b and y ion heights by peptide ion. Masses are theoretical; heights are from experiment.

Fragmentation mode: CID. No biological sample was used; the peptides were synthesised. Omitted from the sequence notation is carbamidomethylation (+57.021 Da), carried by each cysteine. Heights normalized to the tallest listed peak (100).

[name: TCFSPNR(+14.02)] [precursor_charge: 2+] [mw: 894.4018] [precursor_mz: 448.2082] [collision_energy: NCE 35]
634.331 ... 100 [y5+]
262.086 ... 40 [b2+]
487.262 ... 26 [y4+]
400.230 ... 14 [y3+]
409.154 ... 11 [b3+]
397.684 ... 7 [y6++]
496.186 ... 6 [b4+]
189.135 ... 1 [y1+]

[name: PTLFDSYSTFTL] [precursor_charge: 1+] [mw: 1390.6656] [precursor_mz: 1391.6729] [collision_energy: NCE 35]
1260.578 ... 100 [b11+]
574.287 ... 85 [b5+]
1159.531 ... 68 [b10+]
824.383 ... 44 [b7+]
1012.462 ... 42 [b9+]
911.415 ... 27 [b8+]
661.319 ... 17 [b6+]
1080.488 ... 12 [y9+]
818.393 ... 8 [y7+]
459.260 ... 7 [b4+]
933.420 ... 7 [y8+]
1193.573 ... 7 [y10+]
568.298 ... 5 [y5+]
731.361 ... 5 [y6+]
1294.620 ... 2 [y11+]

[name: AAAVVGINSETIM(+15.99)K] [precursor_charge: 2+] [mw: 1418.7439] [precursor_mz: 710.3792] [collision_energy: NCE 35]
1008.503 ... 100 [y9+]
1107.571 ... 49 [y10+]
838.398 ... 44 [y7+]
508.280 ... 25 [y4+]
313.187 ... 24 [b4+]
412.255 ... 24 [b5+]
582.361 ... 24 [b7+]
951.482 ... 20 [y8+]
724.355 ... 16 [y6+]
912.479 ... 16 [b10+]
554.289 ... 14 [y10++]
469.277 ... 10 [b6+]
603.824 ... 9 [y11++]
696.404 ... 9 [b8+]
1273.646 ... 9 [b13+]
294.148 ... 8 [y2+]
637.323 ... 8 [y5+]
639.342 ... 7 [y12++]
1013.526 ... 7 [b11+]
1126.610 ... 7 [b12+]
407.232 ... 6 [y3+]
214.119 ... 5 [b3+]
783.436 ... 5 [b9+]
1206.640 ... 2 [y11+]

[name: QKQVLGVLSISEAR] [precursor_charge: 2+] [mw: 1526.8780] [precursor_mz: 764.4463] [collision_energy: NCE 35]
866.546 ... 100 [b8+]
931.521 ... 95 [y9+]
775.431 ... 47 [y7+]
1044.605 ... 47 [y10+]
654.393 ... 37 [b6+]
662.347 ... 37 [y6+]
1271.732 ... 37 [y12+]
874.499 ... 26 [y8+]
1143.673 ... 26 [y11+]
462.231 ... 16 [y4+]
575.315 ... 11 [y5+]
597.372 ... 11 [b5+]
700.417 ... 11 [y13++]
246.156 ... 5 [y2+]
385.219 ... 5 [b3+]
484.288 ... 5 [b4+]
677.390 ... 5 [b13++]
753.462 ... 5 [b7+]
1066.662 ... 5 [b10+]

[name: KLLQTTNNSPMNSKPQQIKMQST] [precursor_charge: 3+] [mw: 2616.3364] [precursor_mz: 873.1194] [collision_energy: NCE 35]
1060.546 ... 100 [y9+]
1012.533 ... 46 [b18++]
1068.015 ... 46 [y19++]
1188.641 ... 46 [y10+]
1000.542 ... 43 [b9+]
1076.581 ... 39 [b19++]
809.408 ... 34 [y14++]
852.924 ... 27 [y15++]
1142.101 ... 26 [b20++]
1245.128 ... 25 [y22++]
1017.491 ... 24 [y18++]
594.292 ... 23 [y5+]
1206.130 ... 23 [b21++]
1132.044 ... 21 [y20++]
594.824 ... 20 [y10++]
715.359 ... 19 [b13++]
827.933 ... 19 [b15++]
1228.635 ... 18 [b11+]
707.376 ... 17 [y6+]
779.406 ... 16 [b14++]
955.991 ... 16 [b17++]
799.467 ... 14 [b7+]
966.967 ... 13 [y17++]
466.197 ... 12 [y4+]
835.434 ... 12 [y7+]
913.510 ... 12 [b8+]
1342.678 ... 12 [b12+]
685.424 ... 10 [b6+]
638.340 ... 9 [y11++]
1429.710 ... 9 [b13+]
500.775 ... 8 [b9++]
1557.805 ... 8 [b14+]
355.270 ... 7 [b3+]
483.329 ... 7 [b4+]
760.882 ... 7 [y13++]
891.962 ... 7 [b16++]
1249.646 ... 7 [b22++]
695.361 ... 6 [y12++]
909.945 ... 6 [y16++]
343.216 ... 5 [b6++]
354.191 ... 5 [y6++]
457.259 ... 5 [b8++]
530.776 ... 5 [y9++]
1275.673 ... 5 [y11+]
549.301 ... 4 [b10++]
671.843 ... 4 [b12++]
335.156 ... 3 [y3+]
584.377 ... 3 [b5+]
963.493 ... 3 [y8+]
1097.595 ... 3 [b10+]
1389.715 ... 3 [y12+]
614.821 ... 2 [b11++]
1617.809 ... 2 [y14+]
297.649 ... 1 [y5++]
482.250 ... 1 [y8++]

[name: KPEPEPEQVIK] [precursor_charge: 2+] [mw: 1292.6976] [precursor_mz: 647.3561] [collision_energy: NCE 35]
939.515 ... 100 [y8+]
1147.599 ... 39 [b10+]
713.419 ... 35 [y6+]
1034.515 ... 32 [b9+]
1165.610 ... 30 [y10+]
583.309 ... 29 [y10++]
470.261 ... 28 [y8++]
1068.557 ... 25 [y9+]
616.366 ... 24 [y5+]
581.293 ... 20 [b5+]
517.761 ... 19 [b9++]
355.198 ... 15 [b3+]
574.303 ... 14 [b10++]
807.388 ... 14 [b7+]
487.324 ... 11 [y4+]
226.155 ... 10 [b2+]
935.447 ... 10 [b8+]
260.197 ... 8 [y2+]
468.227 ... 8 [b8++]
534.782 ... 4 [y9++]
842.462 ... 4 [y7+]
357.213 ... 3 [y6++]
359.265 ... 3 [y3+]
404.198 ... 3 [b7++]
452.250 ... 3 [b4+]
421.735 ... 2 [y7++]
678.346 ... 2 [b6+]